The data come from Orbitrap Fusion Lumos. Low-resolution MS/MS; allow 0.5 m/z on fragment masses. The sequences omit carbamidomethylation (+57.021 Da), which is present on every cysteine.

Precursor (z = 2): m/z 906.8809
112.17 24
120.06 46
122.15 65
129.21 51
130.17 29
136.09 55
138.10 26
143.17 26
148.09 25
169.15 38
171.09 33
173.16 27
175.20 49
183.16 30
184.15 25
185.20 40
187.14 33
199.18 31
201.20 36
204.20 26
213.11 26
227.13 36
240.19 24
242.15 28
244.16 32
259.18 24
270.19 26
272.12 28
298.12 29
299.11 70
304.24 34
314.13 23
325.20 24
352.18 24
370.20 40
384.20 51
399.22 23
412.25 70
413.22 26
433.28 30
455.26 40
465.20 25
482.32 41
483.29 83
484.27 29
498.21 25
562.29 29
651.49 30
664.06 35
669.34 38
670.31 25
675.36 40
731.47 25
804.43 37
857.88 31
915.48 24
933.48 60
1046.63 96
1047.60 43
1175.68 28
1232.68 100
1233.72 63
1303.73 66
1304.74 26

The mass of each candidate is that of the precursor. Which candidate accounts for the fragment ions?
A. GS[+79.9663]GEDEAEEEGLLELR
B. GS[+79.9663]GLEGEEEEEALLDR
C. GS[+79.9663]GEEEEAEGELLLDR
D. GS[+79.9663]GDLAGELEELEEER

D; GS[+79.9663]GDLAGELEELEEER. Number of matched b and y ions: 1 for A, 2 for B, 2 for C and 11 for D.

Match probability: 99%
Interpreted peaks:
- y1, 175.20
- y2, 304.24
- y3, 433.28
- y4, 562.29
- y5, 675.36
- y6, 804.43
- y7, 933.48
- y8, 1046.63
- y9, 1175.68
- y10, 1232.68
- y11, 1303.73
- y7-H2O, 915.48
- b4-H3PO4, 299.11
- b5-H3PO4, 412.25
- b6-H3PO4, 483.29
- b8-H3PO4, 669.34
- p-H3PO4^2, 857.88
- b5-H3PO4+i, 413.22
- b6-H3PO4+i, 484.27
- y8+i, 1047.60
- y10+i, 1233.72
- y11+i, 1304.74